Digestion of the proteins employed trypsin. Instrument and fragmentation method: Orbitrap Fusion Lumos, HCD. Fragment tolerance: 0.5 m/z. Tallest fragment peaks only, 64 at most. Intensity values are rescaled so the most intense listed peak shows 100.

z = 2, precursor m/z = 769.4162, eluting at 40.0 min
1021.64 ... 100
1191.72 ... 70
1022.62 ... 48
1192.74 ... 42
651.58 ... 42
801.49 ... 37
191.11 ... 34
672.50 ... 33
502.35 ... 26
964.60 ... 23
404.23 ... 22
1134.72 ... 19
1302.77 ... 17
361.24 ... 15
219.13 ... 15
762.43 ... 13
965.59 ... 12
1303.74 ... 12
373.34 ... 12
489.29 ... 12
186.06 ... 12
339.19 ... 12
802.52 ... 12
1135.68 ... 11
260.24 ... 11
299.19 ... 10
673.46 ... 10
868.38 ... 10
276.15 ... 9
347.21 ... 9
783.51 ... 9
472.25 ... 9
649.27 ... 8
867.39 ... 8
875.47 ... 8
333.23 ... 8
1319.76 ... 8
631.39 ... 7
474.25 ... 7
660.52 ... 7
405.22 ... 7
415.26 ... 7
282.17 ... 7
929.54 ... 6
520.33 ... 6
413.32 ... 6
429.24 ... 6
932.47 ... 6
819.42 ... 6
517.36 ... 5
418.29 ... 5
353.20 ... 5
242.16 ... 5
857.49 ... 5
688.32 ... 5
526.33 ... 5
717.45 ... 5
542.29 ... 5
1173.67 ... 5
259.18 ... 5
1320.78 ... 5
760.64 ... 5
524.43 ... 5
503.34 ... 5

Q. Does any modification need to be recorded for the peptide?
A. No, there is none to report.

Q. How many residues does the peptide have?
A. It contains 14 residues.

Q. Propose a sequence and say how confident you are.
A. AFQGLGYEGLELLK, 0.99

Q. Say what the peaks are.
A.
y2	260.24
y3	373.34
y4	502.35
y6	672.50
y7	801.49
y8	964.60
y9	1021.64
y10	1134.72
y11	1191.72
y12	1319.76
y12^2	660.52
b2	219.13
b3	347.21
b4	404.23
b5	517.36
y2-H2O	242.16
y7-H2O	783.51
y11-H2O	1173.67
y12-NH3	1302.77
y12-H2O^2	651.58
a2	191.11
a5	489.29
prec-H2O^2	760.64
b4 13C	405.22
y4 13C	503.34
y6 13C	673.46
y7 13C	802.52
y8 13C	965.59
y9 13C	1022.62
y10 13C	1135.68
y11 13C	1192.74
y12-NH3 13C	1303.74
y12 13C	1320.78

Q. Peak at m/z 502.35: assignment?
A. The peak at m/z 502.35 comes from y4, that is, the last 4 residues (ELLK), charge 1+.

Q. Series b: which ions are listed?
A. b2, b3, b4 and b5.